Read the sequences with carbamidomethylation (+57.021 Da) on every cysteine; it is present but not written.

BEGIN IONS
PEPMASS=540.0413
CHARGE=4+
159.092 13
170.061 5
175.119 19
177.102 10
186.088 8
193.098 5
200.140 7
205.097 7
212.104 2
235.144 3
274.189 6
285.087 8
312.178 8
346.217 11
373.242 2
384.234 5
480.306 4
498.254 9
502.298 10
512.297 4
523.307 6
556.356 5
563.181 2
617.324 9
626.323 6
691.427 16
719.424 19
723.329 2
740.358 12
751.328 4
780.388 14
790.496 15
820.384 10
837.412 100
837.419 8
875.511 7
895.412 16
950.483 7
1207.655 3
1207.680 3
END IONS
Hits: {"RKLTGYVGFANLPNQWHR": 0.99}
Molecular formula: C99H149N31O24
Error: -1.4 ppm
Matched intensity: 62%
Bonds covered: 10 of 17
Identified fragments: imm W = 159.092, y1 = 175.119, int GF-CO = 177.102, int AN = 186.088, int GF = 205.097, int PN = 212.104, y2 = 312.178, y3 = 498.254, b5 = 556.356, y4 = 626.323, a6 = 691.427, b6 = 719.424, y5-NH3 = 723.329, y5 = 740.358, y6-NH3 = 820.384, y6 = 837.412, b8 = 875.511, b11 = 1207.655

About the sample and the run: Sample source (organism): Verticillium dahliae JR2. Mycelium grown 72 h in potato dextrose medium; lysate GFP-Trap pull-down, glycine elution, chloroform-methanol precipitation, RapiGest, trypsin digestion, StageTip cleanup; nanoLC on PepMap C18 50 cm column, Q Exactive HF, HCD, label-free quantification. Recorded for this sample: strain: JR2; material: mycelium; medium: potato dextrose medium; time: 72 h growth; extract: GFP-Trap affinity pull-down. Protein cleavage by trypsin. MS instrument: Q Exactive HF. Processing: isotope clusters collapsed and converted to charge 1; other peaks left as measured.